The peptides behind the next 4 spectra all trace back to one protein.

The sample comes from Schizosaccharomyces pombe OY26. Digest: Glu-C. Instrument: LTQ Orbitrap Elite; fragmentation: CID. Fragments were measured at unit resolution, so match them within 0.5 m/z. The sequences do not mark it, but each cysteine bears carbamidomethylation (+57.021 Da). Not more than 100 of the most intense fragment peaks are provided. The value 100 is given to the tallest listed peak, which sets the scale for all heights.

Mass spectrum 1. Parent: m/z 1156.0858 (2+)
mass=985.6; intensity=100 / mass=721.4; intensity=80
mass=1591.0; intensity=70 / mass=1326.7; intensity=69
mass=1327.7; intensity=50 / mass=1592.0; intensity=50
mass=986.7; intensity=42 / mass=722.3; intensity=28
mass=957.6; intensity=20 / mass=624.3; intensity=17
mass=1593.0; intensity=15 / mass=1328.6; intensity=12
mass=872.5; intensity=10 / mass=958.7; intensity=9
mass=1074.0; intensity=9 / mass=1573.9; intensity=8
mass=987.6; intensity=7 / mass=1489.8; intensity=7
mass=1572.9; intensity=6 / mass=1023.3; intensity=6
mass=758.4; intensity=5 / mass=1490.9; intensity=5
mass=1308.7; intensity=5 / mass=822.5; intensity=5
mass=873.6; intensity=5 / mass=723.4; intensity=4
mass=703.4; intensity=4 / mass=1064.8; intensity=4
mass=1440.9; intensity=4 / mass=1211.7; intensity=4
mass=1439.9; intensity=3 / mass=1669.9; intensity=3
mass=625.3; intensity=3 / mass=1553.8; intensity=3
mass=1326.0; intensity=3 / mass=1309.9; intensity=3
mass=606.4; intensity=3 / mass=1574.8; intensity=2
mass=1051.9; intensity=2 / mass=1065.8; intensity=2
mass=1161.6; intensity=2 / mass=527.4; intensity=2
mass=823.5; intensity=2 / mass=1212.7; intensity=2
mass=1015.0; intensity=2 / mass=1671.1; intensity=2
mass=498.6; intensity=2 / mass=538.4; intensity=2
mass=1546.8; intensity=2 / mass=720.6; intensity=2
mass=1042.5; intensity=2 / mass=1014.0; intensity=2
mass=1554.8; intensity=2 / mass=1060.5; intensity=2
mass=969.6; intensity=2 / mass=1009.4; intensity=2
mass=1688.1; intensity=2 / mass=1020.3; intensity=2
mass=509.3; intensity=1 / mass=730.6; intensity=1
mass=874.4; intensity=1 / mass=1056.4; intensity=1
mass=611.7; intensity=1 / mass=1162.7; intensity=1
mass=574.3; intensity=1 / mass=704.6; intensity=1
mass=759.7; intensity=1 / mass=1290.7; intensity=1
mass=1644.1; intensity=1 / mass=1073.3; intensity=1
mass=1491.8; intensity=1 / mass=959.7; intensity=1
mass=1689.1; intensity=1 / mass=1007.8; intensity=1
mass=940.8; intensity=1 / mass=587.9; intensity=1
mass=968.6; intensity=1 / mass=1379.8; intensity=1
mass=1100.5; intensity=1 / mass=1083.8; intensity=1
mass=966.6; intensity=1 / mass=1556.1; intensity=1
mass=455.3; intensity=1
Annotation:
| m/z | ion |
|---|---|
| 527.4 | y4 |
| 624.3 | y5 |
| 721.4 | y6 |
| 822.5 | y7 |
| 1326.7 | y11 |
| 1553.8 | y13 |
| 758.4 | b6 |
| 872.5 | b7 |
| 985.6 | b8 |
| 1211.7 | b10 |
| 1489.8 | b12 |
| 1591.0 | b13 |
| 1074.0 | b18²⁺ |
| 703.4 | y6-H2O |
| 1572.9 | b13-H2O |
| 1573.9 | b13-NH3 |
| 1669.9 | b14-H2O |
| 957.6 | a8 |
| 625.3 | y5 iso1 |
| 722.3 | y6 iso1 |
| 823.5 | y7 iso1 |
| 873.6 | b7 iso1 |
| 986.7 | b8 iso1 |
| 1212.7 | b10 iso1 |
| 1327.7 | y11 iso1 |
| 1490.9 | b12 iso1 |
| 1554.8 | y13 iso1 |
| 1574.8 | b13-NH3 iso1 |
| 1592.0 | b13 iso1 |
| 1671.1 | b14-H2O iso1 |
Peptide: VLERIFNIPEDYTPPPYTF (confident)

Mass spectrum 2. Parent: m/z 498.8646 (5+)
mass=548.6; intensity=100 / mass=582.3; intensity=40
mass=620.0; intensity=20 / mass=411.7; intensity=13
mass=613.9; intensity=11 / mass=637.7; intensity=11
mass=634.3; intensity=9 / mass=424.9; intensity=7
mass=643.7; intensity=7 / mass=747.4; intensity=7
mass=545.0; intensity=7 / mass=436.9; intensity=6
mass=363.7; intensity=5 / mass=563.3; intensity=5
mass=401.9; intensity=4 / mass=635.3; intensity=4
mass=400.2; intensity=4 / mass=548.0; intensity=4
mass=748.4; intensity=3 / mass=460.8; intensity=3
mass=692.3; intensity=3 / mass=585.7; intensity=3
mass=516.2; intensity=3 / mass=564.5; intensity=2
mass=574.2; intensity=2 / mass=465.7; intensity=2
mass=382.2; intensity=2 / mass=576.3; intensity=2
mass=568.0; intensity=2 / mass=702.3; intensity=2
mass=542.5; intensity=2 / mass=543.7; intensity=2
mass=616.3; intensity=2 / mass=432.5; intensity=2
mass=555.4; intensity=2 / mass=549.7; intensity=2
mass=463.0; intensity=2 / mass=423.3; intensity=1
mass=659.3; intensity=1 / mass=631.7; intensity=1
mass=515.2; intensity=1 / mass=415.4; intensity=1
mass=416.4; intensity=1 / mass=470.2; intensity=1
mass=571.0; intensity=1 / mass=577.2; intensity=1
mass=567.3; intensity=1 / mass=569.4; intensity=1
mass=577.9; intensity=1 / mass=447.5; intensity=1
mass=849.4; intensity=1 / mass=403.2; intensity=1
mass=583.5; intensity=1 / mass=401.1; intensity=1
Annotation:
| m/z | ion |
|---|---|
| 548.6 | y14³⁺ |
| 582.3 | y15³⁺ |
| 400.2 | b3 |
| 563.3 | b4 |
| 634.3 | b5 |
| 747.4 | b6 |
| 613.9 | y16-H2O³⁺ |
| 382.2 | b3-H2O |
| 620.0 | y16³⁺ or b16-H2O³⁺ |
| 401.1 | b3 iso1 |
| 635.3 | b5 iso1 |
| 748.4 | b6 iso1 |
Peptide: HYVYALTPGREDMKNVKRLAE (confident)

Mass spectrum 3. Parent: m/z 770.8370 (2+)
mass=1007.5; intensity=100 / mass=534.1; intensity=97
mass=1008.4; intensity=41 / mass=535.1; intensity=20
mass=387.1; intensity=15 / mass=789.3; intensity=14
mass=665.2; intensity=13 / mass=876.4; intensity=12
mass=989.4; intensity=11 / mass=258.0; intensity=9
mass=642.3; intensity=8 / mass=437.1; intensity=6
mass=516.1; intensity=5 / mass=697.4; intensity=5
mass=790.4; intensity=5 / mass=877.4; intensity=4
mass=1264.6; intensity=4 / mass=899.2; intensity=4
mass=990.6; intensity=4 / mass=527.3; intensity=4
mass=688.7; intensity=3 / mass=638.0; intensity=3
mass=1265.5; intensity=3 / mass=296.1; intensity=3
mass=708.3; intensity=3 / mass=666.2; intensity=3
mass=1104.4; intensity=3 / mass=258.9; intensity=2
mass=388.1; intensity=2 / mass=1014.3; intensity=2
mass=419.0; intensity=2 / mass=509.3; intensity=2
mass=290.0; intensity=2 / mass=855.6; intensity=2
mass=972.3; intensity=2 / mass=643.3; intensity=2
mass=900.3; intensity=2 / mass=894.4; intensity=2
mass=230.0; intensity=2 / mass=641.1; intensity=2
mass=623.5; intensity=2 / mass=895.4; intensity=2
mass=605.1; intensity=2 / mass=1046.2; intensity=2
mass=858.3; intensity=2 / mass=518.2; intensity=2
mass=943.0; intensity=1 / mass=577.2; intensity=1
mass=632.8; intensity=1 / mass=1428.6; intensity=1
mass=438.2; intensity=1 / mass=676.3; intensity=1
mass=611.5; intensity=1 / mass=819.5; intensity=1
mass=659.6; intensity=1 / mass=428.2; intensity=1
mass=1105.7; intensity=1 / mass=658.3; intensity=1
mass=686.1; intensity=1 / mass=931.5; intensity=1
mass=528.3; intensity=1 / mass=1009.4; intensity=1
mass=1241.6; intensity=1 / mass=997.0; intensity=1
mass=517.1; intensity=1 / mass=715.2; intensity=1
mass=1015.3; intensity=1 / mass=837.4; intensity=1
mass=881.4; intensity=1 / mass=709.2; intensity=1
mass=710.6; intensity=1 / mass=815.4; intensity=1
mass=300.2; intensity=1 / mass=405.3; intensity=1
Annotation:
| m/z | ion |
|---|---|
| 437.1 | y3 |
| 534.1 | y4 |
| 665.2 | y5 |
| 899.2 | y7 |
| 1014.3 | y8 |
| 527.3 | b5 |
| 642.3 | b6 |
| 789.3 | b7 |
| 876.4 | b8 |
| 1007.5 | b9 |
| 1104.4 | b10 |
| 1264.6 | b11 |
| 697.4 | b12²⁺ |
| 419.0 | y3-H2O |
| 516.1 | y4-H2O |
| 509.3 | b5-H2O |
| 989.4 | b9-H2O |
| 438.2 | y3 iso1 |
| 517.1 | y4-H2O iso1 |
| 528.3 | b5 iso1 |
| 535.1 | y4 iso1 |
| 643.3 | b6 iso1 |
| 666.2 | y5 iso1 |
| 790.4 | b7 iso1 |
| 877.4 | b8 iso1 |
| 900.3 | y7 iso1 |
| 990.6 | b9-H2O iso1 |
| 1008.4 | b9 iso1 |
| 1015.3 | y8 iso1 |
| 1265.5 | b11 iso1 |
Peptide: IGEKVDFSMPCEE (confident)

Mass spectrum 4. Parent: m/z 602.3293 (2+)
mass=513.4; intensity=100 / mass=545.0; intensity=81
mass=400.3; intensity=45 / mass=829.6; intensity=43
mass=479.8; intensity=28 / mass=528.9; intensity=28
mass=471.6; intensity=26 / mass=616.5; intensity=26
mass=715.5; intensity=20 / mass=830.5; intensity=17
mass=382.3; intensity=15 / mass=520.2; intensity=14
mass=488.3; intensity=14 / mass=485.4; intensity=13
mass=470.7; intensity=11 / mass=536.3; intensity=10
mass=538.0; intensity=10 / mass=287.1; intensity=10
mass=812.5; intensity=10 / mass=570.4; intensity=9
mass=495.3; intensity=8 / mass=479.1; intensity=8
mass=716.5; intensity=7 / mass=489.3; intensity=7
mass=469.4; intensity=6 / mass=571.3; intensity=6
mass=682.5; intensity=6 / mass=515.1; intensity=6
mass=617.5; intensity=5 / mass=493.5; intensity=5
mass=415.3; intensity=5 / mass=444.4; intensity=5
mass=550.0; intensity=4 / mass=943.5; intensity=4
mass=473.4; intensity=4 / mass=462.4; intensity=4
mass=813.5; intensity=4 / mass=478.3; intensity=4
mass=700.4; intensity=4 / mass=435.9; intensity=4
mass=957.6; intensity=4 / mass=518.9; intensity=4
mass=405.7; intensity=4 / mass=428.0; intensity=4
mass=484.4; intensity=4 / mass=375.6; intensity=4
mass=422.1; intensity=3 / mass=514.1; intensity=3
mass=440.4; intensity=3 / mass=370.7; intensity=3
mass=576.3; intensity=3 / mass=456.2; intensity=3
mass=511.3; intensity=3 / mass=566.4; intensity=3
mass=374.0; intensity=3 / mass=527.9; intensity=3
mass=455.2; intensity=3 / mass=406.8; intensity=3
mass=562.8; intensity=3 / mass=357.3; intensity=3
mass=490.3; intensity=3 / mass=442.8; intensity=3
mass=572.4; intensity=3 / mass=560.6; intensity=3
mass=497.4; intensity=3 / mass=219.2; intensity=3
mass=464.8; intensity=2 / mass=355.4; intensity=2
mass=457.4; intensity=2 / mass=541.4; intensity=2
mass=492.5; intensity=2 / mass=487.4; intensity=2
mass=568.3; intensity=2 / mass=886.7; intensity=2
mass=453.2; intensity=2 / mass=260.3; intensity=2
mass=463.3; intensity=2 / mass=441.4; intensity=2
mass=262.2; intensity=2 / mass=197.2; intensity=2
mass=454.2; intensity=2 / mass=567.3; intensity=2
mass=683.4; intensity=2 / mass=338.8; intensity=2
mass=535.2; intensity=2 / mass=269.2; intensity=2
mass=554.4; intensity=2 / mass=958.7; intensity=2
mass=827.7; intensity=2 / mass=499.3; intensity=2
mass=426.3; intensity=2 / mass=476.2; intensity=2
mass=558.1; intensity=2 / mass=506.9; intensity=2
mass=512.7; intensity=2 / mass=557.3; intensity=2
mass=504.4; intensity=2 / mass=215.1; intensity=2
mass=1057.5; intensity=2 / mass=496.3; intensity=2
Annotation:
| m/z | ion |
|---|---|
| 488.3 | y4 |
| 616.5 | y5 |
| 715.5 | y6 |
| 829.6 | y7 |
| 479.8 | y8²⁺ |
| 545.0 | y9²⁺ |
| 489.3 | b4 |
| 716.5 | b6 |
| 528.9 | b9²⁺ |
| 812.5 | y7-NH3 |
| 357.3 | b3-H2O |
| 570.4 | b5-H2O |
| 490.3 | b4 iso1 |
| 617.5 | y5 iso1 |
| 813.5 | y7-NH3 iso1 |
| 830.5 | y7 iso1 |
Peptide: DMKNVKRLAE (confident)

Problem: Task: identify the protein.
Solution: Uncharacterized hydrolase C25B8.12c (SPAC25B8.12c, Q9UTA6).

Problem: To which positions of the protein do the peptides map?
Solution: HYVYALTPGREDMKNVKRLAE (125-145), DMKNVKRLAE (136-145), IGEKVDFSMPCEE (146-158), VLERIFNIPEDYTPPPYTF (285-303).

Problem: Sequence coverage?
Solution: They account for 53 of the protein's 303 residues (17%).